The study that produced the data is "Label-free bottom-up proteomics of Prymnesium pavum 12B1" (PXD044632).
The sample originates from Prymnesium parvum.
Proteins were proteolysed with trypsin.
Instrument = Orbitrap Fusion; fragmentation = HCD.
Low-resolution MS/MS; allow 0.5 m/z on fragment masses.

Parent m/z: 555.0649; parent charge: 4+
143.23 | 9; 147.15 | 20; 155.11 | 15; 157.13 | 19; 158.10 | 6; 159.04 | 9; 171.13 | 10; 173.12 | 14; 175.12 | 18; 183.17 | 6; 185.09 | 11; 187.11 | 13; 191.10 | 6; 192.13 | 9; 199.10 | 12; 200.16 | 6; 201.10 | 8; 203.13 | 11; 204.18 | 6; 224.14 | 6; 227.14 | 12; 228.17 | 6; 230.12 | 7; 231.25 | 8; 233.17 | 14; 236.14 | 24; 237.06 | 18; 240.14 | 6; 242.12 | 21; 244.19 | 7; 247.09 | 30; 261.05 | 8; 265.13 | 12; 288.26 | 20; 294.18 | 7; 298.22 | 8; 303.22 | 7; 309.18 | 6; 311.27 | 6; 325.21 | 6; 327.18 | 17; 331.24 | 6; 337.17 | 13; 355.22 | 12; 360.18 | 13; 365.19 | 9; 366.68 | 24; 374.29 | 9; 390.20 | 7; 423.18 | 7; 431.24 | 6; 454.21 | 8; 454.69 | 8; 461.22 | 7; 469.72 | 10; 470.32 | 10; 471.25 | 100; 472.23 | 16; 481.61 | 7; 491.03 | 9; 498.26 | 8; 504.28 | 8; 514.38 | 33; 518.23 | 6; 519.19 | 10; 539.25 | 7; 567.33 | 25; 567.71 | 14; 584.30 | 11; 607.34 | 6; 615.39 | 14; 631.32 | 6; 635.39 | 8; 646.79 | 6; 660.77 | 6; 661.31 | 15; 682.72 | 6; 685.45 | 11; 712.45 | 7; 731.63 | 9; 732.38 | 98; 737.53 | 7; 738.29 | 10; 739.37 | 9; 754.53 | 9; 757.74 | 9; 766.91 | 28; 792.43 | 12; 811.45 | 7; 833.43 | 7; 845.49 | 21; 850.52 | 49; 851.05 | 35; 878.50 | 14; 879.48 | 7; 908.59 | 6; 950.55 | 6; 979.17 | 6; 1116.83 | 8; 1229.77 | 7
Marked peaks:
y1: 175.12
y2: 303.22
y3: 374.29
y4: 471.25
y4(2+): 236.14
y5: 584.30
y7: 754.53
y8: 811.45
y9: 908.59
y10(2+): 519.19
y16(2+): 850.52
y18(2+): 950.55
y19(2+): 979.17
b2: 261.05
b5: 518.23
b6: 615.39
b14(2+): 732.38
y1-H2O: 157.13
y4-NH3: 454.21
a2: 233.17
y11(2+) or y5-NH3: 567.33
y4 M+1: 472.23
Top hit: YPGSLPEALRPKPGGLLPAQR, probability 99%
Formula: C101H165N29O27
Mass error: -5.6 ppm
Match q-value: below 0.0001
Protein: CCR4-NOT transcription complex subunit 1 (AB1Y20_001101, A0AB34KCL7)
Species: Prymnesium parvum
Neutral mass: 2216.230 Da
Residues whose order the peaks leave open: Y1-P2, S4-L5, E7-P11, G15-L16